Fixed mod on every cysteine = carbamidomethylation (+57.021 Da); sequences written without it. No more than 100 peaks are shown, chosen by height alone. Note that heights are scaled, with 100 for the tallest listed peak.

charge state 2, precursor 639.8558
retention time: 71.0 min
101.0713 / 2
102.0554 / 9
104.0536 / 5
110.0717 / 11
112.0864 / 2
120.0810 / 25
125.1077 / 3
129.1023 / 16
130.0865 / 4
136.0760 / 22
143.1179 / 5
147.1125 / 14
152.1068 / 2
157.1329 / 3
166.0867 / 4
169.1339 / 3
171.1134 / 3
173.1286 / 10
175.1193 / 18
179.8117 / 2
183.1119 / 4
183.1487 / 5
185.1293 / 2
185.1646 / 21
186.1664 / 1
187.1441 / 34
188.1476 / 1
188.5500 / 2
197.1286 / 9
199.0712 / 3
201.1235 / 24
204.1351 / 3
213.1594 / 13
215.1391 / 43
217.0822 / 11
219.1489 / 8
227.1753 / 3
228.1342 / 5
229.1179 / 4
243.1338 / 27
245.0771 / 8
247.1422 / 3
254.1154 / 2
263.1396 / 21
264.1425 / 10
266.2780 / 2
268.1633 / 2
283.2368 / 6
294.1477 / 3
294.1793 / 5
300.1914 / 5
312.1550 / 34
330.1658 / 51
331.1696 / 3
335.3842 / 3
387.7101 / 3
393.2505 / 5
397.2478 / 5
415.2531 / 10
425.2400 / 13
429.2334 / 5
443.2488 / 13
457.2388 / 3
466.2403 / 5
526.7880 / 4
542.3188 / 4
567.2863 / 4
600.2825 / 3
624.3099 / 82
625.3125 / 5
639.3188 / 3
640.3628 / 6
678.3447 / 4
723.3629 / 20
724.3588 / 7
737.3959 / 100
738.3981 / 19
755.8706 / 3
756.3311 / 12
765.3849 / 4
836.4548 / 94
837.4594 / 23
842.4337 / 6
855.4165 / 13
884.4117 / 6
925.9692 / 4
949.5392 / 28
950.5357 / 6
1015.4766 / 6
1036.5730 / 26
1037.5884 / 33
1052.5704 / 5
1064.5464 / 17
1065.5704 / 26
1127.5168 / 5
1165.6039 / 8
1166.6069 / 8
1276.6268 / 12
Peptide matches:
1. LESLVLGTFSGR (firm)
Modified residues: none; Elemental formula: C57H95N15O18; Precursor mass error: -0.7 ppm; Bonds covered: 9 of 11; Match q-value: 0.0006; Precursor neutral mass: 1277.697 Da; Residues whose order the peaks leave open: F9-G11
Interpreted peaks: imm. E at 102.06 | imm. R-NH3 at 112.09 | imm. F at 120.08 | internal LG-CO at 143.12 | internal LG at 171.11 | internal SL-CO at 173.13 | y1 at 175.12 | internal SL-H2O at 183.11 | internal LV-CO at 185.16 | internal LV-CO M+1 at 186.17 | internal ES-H2O at 199.07 | internal SL at 201.12 | internal LV at 213.16 | a2 at 215.14 | internal ES at 217.08 | b2 at 243.13 | internal SLV at 300.19 | b3-H2O at 312.16 | b3 at 330.17 | b3 M+1 at 331.17 | a4 at 415.25 | b4-H2O at 425.24 | internal ESLV at 429.23 | b4 at 443.25 | y4 at 466.24 | b5 at 542.32 | y5 at 567.29 | y6 at 624.31 | y6 M+1 at 625.31 | y7 at 737.40 | y7 M+1 at 738.40 | y8 at 836.45 | y8 M+1 at 837.46 | y9 at 949.54 | y9 M+1 at 950.54 | y10 at 1036.57 | y11 at 1165.60 | y11 M+1 at 1166.61

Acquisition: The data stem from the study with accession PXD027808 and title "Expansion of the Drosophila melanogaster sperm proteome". Species of origin: Drosophila melanogaster. Sample conditions: strain: w1118; material: sperm from seminal vesicles; time: 7 days old; medium: cornmeal medium. Digest: trypsin. Which instrument? Q Exactive.